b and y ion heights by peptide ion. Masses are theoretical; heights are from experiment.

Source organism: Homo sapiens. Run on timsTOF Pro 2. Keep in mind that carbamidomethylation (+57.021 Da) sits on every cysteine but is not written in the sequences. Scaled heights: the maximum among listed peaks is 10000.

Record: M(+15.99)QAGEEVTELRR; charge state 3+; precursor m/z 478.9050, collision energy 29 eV
[276.101, 8018] (b2)
[387.235, 5068] (y6(2+))
[444.304, 7280] (y3)
[451.756, 7788] (y7(2+))
[544.788, 7832] (y9(2+))
[573.347, 5576] (y4)
[580.307, 9355] (y10(2+))
[644.336, 10000] (y11(2+))
[662.245, 4653] (b6)
[674.394, 6958] (y5)

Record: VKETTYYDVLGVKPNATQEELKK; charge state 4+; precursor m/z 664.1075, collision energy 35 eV
[357.213, 3762] (b3)
[388.292, 2358] (y3)
[438.245, 3284] (y7(2+))
[500.735, 4924] (b8(2+))
[530.785, 4180] (y9(2+))
[559.309, 2686] (b5)
[579.312, 4866] (y10(2+))
[643.359, 7461] (y11(2+))
[646.377, 2986] (y5)
[692.893, 2717] (y12(2+))
[721.404, 9312] (y13(2+))
[722.372, 6987] (b6)
[774.436, 4299] (y6)
[777.946, 10000] (y14(2+))
[827.480, 6118] (y15(2+))
[875.483, 2896] (y7)
[884.994, 5493] (y16(2+))
[885.435, 5435] (b7)
[966.525, 3999] (y17(2+))
[1000.462, 5640] (b8)
[1048.057, 3433] (y18(2+))
[1098.581, 2090] (y19(2+))
[1099.531, 3792] (b9)
[1157.616, 5850] (y10)
[1285.711, 1045] (y11)
[1496.800, 3193] (b13)

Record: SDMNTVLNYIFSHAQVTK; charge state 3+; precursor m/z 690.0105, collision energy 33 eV
[334.107, 8989] (b3)
[448.150, 3269] (b4)
[459.246, 6929] (y8(2+))
[546.325, 3955] (y5)
[549.197, 4119] (b5)
[654.341, 5098] (y11(2+))
[683.383, 5361] (y6)
[710.883, 5425] (y12(2+))
[760.417, 10000] (y13(2+))
[770.416, 4150] (y7)
[810.941, 5913] (y14(2+))
[867.962, 4968] (y15(2+))
[875.393, 3105] (b8)
[917.484, 7939] (y8)
[933.483, 2974] (y16(2+))
[1030.568, 3040] (y9)
[1307.674, 2876] (y11)